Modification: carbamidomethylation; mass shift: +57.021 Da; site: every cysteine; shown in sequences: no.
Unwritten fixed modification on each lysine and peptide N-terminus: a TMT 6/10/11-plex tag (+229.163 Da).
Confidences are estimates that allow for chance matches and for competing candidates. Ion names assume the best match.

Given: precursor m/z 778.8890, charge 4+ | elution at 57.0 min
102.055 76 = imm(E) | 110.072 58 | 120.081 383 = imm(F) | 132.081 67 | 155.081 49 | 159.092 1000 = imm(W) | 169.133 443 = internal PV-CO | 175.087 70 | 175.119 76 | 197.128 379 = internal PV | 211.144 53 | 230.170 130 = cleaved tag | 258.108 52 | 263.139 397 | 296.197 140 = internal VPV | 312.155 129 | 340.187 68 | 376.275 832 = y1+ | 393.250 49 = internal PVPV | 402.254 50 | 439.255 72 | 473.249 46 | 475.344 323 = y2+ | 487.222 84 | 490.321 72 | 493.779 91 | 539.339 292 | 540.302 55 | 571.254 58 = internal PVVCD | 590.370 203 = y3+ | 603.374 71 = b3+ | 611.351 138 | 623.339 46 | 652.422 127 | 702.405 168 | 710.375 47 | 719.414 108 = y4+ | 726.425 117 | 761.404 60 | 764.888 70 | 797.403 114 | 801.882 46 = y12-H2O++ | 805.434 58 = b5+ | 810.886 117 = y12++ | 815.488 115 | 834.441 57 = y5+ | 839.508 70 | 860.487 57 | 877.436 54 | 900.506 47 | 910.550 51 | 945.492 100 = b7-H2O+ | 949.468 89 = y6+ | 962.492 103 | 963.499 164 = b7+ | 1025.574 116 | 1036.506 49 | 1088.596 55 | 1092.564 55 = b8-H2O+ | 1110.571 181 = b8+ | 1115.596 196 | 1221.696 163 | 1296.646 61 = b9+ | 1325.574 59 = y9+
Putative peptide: M[+15.9949]LLSDGTFWPVPVVCDTN[+0.9840]DEDVK
Certainty: high, 98%
Chemical formula: C132[13C]8H216N28[15N]2O45S2; Cleavages seen: 13 of 22; Protein match: sulfate adenylyltransferase (sat, A0A6P1ZKR7); Protein's organism: Oceanidesulfovibrio marinus; Measured neutral mass: 3111.527 Da; Order not shown by the fragments: M1-L3, S4-D5, G6-T7, P10-V11, P12-V14, C15-T17

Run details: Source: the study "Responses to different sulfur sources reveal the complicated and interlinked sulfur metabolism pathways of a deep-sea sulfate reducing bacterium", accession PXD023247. Sample: Oceanidesulfovibrio marinus. Conditions of this sample: run type: fraction series; strain: CS1; material: cells. The proteins were cleaved with trypsin. Acquisition details: instrument Q Exactive Plus, fragmentation HCD.